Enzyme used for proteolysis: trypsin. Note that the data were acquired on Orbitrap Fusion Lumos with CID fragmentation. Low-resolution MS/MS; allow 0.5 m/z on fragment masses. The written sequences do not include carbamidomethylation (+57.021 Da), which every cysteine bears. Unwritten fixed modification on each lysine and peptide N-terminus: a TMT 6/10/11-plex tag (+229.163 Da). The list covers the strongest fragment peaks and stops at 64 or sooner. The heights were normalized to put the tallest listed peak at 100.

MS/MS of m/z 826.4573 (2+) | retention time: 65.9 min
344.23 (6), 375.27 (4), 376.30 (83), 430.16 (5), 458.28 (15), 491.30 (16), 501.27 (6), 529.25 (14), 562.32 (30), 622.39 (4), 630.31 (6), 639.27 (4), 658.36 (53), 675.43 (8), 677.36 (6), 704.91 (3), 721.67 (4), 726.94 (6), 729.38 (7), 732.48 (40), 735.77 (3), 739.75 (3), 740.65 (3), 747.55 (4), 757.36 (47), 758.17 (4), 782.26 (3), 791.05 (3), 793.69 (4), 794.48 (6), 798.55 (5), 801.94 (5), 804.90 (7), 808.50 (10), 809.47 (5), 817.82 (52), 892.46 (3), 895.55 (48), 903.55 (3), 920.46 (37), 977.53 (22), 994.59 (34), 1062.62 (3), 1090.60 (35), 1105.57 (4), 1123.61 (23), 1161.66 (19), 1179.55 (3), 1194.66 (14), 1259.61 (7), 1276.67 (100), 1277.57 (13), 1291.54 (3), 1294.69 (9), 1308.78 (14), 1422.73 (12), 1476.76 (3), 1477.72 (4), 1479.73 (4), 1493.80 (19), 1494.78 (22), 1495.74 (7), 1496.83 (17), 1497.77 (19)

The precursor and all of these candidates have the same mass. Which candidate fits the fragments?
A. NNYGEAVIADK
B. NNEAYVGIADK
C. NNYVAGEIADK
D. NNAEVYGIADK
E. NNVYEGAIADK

Option D. Ion matches (b and y): 12 for A, 16 for B, 14 for C, 20 for D and 12 for E.

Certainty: 99%
Peak assignments: y1 (376.30), y2 (491.30), y3 (562.32), y4 (675.43), y5 (732.48), y6 (895.55), y7 (994.59), y8 (1123.61), y9 (1194.66), y10 (1308.78), b1 (344.23), b2 (458.28), b3 (529.25), b4 (658.36), b5 (757.36), b6 (920.46), b7 (977.53), b8 (1090.60), b9 (1161.66), b10 (1276.67), y8-H2O (1105.57), b6-NH3 (903.55), b10-NH3 (1259.61), a3 (501.27), a4 (630.31), a5 (729.38), a6 (892.46), a8 (1062.62), prec-H2O^2 (817.82), b5 iso1 (758.17), b10 iso1 (1277.57)